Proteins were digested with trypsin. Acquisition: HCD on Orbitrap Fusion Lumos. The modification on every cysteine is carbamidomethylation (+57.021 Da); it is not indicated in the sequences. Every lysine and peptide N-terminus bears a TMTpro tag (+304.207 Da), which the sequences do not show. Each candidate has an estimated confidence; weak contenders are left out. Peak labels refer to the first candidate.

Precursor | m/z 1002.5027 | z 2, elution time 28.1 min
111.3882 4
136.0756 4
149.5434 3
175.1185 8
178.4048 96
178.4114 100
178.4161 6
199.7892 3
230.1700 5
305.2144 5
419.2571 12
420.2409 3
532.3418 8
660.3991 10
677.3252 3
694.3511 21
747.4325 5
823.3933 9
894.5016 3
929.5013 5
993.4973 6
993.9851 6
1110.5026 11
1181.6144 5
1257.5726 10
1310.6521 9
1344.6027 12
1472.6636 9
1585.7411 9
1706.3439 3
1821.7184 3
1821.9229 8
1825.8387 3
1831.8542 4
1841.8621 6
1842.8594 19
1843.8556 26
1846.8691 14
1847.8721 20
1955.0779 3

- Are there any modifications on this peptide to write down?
  No, none.

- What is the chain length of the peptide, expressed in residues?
  15 amino acid residues.

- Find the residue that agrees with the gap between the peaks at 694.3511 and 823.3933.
  The spacing comes out at 129.0422. That corresponds to glutamate (E), residue mass 129.0426.

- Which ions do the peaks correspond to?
  175.1185: y1 +R
694.3511: y6
823.3933: y7 +E
1110.5026: y10 +GTE
1257.5726: y11 +F
1344.6027: y12 +S
1472.6636: y13 +Q
1585.7411: y14 +L
419.2571: b1 +N
532.3418: b2 +L
660.3991: b3 +Q
747.4325: b4 +S
894.5016: b5 +F
1181.6144: b8 +GTE
1310.6521: b9 +E
677.3252: y6-NH3
993.4973: precursor-H2O++
993.9851: precursor-NH3++
136.0756: immonium Y
305.2144: tag ion

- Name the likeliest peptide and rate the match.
  1) NLQSFGTEEPAYSTR 0.99

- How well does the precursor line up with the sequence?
  Compared with the calculated m/z (1002.5033), the error amounts to -0.6 ppm.

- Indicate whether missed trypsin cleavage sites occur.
  It has none.